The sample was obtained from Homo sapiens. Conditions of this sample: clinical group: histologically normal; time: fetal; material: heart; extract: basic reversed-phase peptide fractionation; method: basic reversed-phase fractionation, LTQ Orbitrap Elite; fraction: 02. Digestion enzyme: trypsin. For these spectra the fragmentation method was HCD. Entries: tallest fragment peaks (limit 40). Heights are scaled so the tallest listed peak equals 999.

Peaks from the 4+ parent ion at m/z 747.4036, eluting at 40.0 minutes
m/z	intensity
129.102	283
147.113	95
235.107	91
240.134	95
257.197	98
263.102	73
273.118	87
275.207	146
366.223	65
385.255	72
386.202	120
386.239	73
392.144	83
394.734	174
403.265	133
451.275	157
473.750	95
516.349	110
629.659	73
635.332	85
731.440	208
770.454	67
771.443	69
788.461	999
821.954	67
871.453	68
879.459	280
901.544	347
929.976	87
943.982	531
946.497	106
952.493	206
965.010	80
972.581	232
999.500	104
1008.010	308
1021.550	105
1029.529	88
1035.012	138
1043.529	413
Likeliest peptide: KKDFELNALNARIEDEQALGSQLQKK
Probability correct: 99%
Elemental formula: C129H216N38O43; Calculated mass: 2985.5883 Da; Mass error: -1.0 ppm; Explained intensity: 87%; Backbone bonds with an ion: 13 of 25; Taxon: Homo sapiens; Neutral mass: 2985.585 Da; Order not shown by the fragments: D3-A8, L9-E14, S21-Q22
Peak annotations: 788.461: y7, 943.982: b16++, 1043.529: b18++, 901.544: y8, 1008.010: b17++, 129.102: b2++, 879.459: b15++, 972.581: y9, 731.440: y6, 394.734: y7++, 451.275: y8++, 275.207: y2, 1035.012: b18-NH3++, 403.265: y3, 386.202: int(LGSQ), 516.349: y4, 946.497: b8, 999.500: b17-NH3++, 257.197: b2, 147.113: y1, 473.750: b8++, 235.107: int(DF-CO), 273.118: int(GSQ), 392.144: int(DFE), 629.659: b16+++, 263.102: int(DF), 386.239: y3-NH3, 385.255: y3-H2O, 821.954: b14++, 770.454: y7-H2O, 366.223: y6++